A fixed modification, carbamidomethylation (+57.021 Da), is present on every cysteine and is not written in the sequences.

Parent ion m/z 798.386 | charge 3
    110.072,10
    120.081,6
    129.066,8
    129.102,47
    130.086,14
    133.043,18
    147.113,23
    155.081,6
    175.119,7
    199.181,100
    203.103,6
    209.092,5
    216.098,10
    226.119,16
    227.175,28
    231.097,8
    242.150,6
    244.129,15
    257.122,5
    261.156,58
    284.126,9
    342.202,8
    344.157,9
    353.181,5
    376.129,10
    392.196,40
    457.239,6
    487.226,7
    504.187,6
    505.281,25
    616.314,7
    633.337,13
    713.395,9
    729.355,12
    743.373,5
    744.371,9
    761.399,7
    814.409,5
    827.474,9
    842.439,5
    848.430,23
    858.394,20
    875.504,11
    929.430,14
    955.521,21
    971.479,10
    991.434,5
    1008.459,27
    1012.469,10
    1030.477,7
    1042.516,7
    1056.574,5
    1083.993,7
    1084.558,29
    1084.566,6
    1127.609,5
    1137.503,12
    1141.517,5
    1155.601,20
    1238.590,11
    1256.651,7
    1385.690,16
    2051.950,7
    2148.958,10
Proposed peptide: LLDTNRLEEATECSQQLMNK [99%]
PTMs: only the fixed ones
Elemental formula: C97H165N29O37S2
Calculated monoisotopic mass: 2392.1363 Da
Bond coverage: 15 of 19
Species: Spodoptera frugiperda
Peaks accounted for: {"y1": 147.113, "y2": 261.156, "y3": 392.196, "y4": 505.281, "y5": 633.337, "y6": 761.399, "y7": 848.430, "y8": 1008.459, "y9": 1137.503, "y17": 2051.950, "y18 2+": 1083.993, "b2": 227.175, "b3": 342.202, "b6": 713.395, "b8": 955.521, "b9": 1084.566, "b10": 1155.601, "b11": 1256.651, "b12": 1385.690, "y1-H2O": 129.102, "y1-NH3": 130.086, "y2-NH3": 244.129, "y5-NH3": 616.314, "y6-NH3": 744.371, "y8-NH3": 991.434, "y18-H2O": 2148.958, "a2": 199.181, "a9": 1056.574, "a10": 1127.609, "internal TE-CO": 203.103, "internal TN": 216.098, "internal TE": 231.097, "internal QL": 242.150, "internal SQQ": 344.157, "internal CSQ": 376.129, "internal SQQL": 457.239, "internal DTNR": 487.226, "internal CSQQ": 504.187, "imm. C(cam)": 133.043}

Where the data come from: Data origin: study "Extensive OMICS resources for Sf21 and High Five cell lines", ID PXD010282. The study's record names Spodoptera frugiperda and Trichoplusia ni. Conditions of this sample: strain: Sf21; material: cells; extract: tryptic peptides, high pH reversed-phase prefractionated; method: MaxQuant Andromeda peak list, HCD FTMS. The protease here was trypsin. The software merged each recognised isotope cluster into one peak at charge 1.